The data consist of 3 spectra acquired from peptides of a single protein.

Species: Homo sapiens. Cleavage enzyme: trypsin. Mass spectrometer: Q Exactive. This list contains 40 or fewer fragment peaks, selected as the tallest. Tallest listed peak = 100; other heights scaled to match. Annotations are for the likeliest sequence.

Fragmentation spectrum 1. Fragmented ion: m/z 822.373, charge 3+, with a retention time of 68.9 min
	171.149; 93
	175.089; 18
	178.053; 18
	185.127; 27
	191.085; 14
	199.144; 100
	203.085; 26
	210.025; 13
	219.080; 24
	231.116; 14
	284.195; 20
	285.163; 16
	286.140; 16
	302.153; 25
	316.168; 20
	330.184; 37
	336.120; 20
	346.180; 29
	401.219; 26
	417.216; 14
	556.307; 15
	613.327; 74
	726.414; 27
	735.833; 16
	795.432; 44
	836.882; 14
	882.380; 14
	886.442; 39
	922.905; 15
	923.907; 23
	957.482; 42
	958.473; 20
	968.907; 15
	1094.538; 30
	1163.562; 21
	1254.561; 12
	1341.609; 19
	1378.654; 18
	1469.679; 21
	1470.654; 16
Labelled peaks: y_1 = 185.13, y_2 = 284.20, y_5 = 556.31, y_6 = 613.33, y_7 = 726.41, y_8 = 886.44, y_9 = 957.48, y_10 = 1094.54, y_11 = 1254.56, y_12 = 1341.61, y_16 2+ = 882.38, b_2 = 199.14, b_3 = 346.18, b_4 = 417.22, a_2 = 171.15, int M(ox)A-CO = 191.09, int M(ox)A = 219.08, int LGD = 286.14, int GDY = 336.12
Candidates:
- VVM(ox)ALGDYMGASC(cam)HAC(cam)IGGTNVR(+10) (confidence 85%)
- VVMALGDYM(ox)GASC(cam)HAC(cam)IGGTNVR(+10) (confidence 10%)
Same sequence; the site is what is uncertain.

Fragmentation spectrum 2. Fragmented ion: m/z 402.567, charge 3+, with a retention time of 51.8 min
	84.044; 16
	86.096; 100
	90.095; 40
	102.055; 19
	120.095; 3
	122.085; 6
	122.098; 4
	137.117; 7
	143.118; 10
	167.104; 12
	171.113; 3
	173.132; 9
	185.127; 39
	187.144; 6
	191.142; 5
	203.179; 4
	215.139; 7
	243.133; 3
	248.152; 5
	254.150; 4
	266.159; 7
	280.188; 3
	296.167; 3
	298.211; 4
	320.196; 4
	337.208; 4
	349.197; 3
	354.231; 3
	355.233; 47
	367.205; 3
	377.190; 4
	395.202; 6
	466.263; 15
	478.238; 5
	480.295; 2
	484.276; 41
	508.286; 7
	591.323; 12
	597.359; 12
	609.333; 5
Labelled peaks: y_1 = 185.13, y_2 = 298.21, y_3 = 355.23, y_4 = 484.28, y_5 = 597.36, b_2 = 266.16, b_3 = 395.20, b_4 = 508.29, b_5 = 609.33, y_4-H2O = 466.26, b_2-H2O = 248.15, b_3-H2O = 377.19, b_5-H2O = 591.32, b_5-H2O 2+ = 296.17, a_3 = 367.21, a_4 = 480.30, int GI-CO = 143.12, int GI = 171.11, int LT-CO = 187.14, int LT = 215.14, int EL = 243.13, Imm-E-H2O = 84.04, Imm-L/I = 86.10, Imm-E = 102.06
Candidates:
- K(+8)EELTLEGIR(+10) (confidence 99%)

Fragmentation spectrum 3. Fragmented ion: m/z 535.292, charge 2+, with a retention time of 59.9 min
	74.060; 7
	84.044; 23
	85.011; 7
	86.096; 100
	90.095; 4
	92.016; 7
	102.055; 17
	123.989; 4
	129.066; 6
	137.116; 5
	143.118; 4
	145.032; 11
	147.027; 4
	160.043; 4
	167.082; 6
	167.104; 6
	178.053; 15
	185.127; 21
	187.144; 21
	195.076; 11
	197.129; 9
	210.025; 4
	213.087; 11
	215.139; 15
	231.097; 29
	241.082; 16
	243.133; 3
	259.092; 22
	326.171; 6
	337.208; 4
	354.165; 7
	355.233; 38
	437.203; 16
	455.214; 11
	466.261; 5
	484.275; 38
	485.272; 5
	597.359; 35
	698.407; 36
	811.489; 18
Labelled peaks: y_1 = 185.13, y_3 = 355.23, y_4 = 484.28, y_5 = 597.36, y_6 = 698.41, y_7 = 811.49, b_2 = 259.09, y_4-H2O = 466.26, b_2-H2O = 241.08, b_3-H2O = 354.17, b_4-H2O = 455.21, a_1 = 102.06, a_2 = 231.10, int LT-CO = 187.14, int LT-H2O = 197.13, int LT = 215.14, int EL = 243.13, Imm-T = 74.06, Imm-E-H2O = 84.04, Imm-L/I = 86.10
Candidates:
- EELTLEGIR(+10) (confidence 99%)

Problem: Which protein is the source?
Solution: Eukaryotic initiation factor 4A-I (EIF4A1, P60842).

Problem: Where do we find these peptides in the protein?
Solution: VVMALGDYMGASCHACIGGTNVR (119-141), KEELTLEGIR (238-247), EELTLEGIR (239-247).

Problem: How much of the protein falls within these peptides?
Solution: Coverage = 33/406 residues = 8%.